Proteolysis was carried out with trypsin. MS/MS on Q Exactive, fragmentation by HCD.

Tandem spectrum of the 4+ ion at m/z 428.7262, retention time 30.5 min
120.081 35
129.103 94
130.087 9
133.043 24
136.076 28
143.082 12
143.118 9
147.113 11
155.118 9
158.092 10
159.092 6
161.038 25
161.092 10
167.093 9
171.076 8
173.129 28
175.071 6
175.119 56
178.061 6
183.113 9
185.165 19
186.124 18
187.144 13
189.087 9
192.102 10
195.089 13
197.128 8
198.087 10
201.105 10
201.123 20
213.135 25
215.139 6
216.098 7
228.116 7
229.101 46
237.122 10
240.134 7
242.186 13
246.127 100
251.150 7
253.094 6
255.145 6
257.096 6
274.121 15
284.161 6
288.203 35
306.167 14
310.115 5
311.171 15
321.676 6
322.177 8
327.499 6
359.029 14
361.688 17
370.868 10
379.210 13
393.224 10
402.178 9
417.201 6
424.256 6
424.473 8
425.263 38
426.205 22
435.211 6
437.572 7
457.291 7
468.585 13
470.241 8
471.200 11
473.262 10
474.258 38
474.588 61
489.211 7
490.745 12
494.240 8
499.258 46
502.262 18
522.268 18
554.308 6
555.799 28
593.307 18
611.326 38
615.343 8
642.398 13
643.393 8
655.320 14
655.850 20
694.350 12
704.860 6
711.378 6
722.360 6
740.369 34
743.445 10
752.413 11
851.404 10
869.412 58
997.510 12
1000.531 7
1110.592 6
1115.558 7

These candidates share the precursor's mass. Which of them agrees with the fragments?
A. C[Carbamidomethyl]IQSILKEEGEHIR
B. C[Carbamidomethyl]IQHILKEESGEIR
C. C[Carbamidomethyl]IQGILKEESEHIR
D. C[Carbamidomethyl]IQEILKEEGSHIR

A, which is C[Carbamidomethyl]IQSILKEEGEHIR. Matched b and y ions by option: 20 for A, 7 for B, 9 for C and 8 for D.

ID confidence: very high, 99%
Peak identities:
* 133.043 = a1
* 158.092 = y1-NH3
* 173.129 = internal SI-CO
* 175.119 = y1
* 183.113 = internal SI-H2O
* 198.087 = internal QS-H2O
* 201.123 = internal SI
* 213.135 = y3++
* 216.098 = internal QS
* 242.186 = internal LK
* 246.127 = a2
* 251.150 = internal HI
* 274.121 = b2
* 288.203 = y2
* 306.167 = y5++
* 361.688 = y6-H2O++
* 370.868 = y9+++
* 402.178 = b3
* 424.473 = precursor-NH3++++
* 425.263 = y3
* 426.205 = y7-H2O++
* 435.211 = y7++
* 437.572 = y11+++
* 471.200 = b4-H2O
* 489.211 = b4
* 490.745 = y8-NH3++
* 499.258 = y8++
* 554.308 = y4
* 555.799 = y9++
* 611.326 = y5
* 655.850 = y11++
* 711.378 = y12-NH3++
* 722.360 = y6-H2O
* 740.369 = y6
* 851.404 = y7-H2O
* 869.412 = y7
* 997.510 = y8
* 1110.592 = y9